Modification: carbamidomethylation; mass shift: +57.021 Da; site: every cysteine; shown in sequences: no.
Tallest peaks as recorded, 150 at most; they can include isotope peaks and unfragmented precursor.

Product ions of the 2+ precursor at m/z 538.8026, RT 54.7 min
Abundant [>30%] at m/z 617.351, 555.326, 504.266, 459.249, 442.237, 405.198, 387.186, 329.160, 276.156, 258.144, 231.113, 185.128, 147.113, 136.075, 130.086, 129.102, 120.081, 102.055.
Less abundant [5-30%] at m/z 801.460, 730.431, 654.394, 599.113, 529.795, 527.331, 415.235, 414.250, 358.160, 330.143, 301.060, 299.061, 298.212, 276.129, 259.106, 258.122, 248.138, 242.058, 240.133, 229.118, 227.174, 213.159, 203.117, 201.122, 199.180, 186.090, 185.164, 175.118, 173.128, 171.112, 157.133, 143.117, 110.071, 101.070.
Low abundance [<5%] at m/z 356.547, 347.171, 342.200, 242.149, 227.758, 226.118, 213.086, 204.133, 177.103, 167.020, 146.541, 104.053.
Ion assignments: a1 (101.070) | Imm-E (102.055) | Imm-F (120.081) | y1-18 (129.102) | y1-17 (130.086) | y1 (147.113) | int AL-28 (157.133) | int AL (185.128) | int LV-28 (185.164) | int LL-28 (199.180) | int VE-28 (201.122) | int LV (213.159) | int LL (227.174) | int VE (229.118) | a2 (248.138) | b2-18 (258.122) | y2-18 (258.144) | b2-17 (259.106) | y2 (276.156) | int ALL (298.212) | b3-18 (329.160) | b3-17 (330.143) | int LVE (342.200) | b3 (347.171) | int VEE (358.160) | y3-18 (387.186) | y3 (405.198) | y4 (504.266) | prec-18^2 (529.795) | b5-18 (555.326) | y5 (617.351) | b6-18 (654.394) | y6 (730.431)
Call: QFALLVEEK
Confidence: very strong
Could also be: nothing close
Modified residues: none
Elemental formula: C50H81N11O15
Calculated monoisotopic mass: 1075.5914 Da
Mass error: -0.7 ppm
Intensity explained: 67%
Cleavages seen: 6 of 8
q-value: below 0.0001
Source protein: 4-alpha-glucanotransferase (HMPREF9195_00894, A0AA87NV42)
Neutral mass: 1075.591 Da

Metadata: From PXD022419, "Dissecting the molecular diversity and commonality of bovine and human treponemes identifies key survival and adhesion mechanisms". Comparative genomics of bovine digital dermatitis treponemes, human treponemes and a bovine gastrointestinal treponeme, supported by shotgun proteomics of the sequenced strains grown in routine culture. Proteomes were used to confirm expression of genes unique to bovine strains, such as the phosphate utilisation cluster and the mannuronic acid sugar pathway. Conditions of this sample: material: cell pellet. The proteins underwent trypsin digestion. The data come from Q Exactive.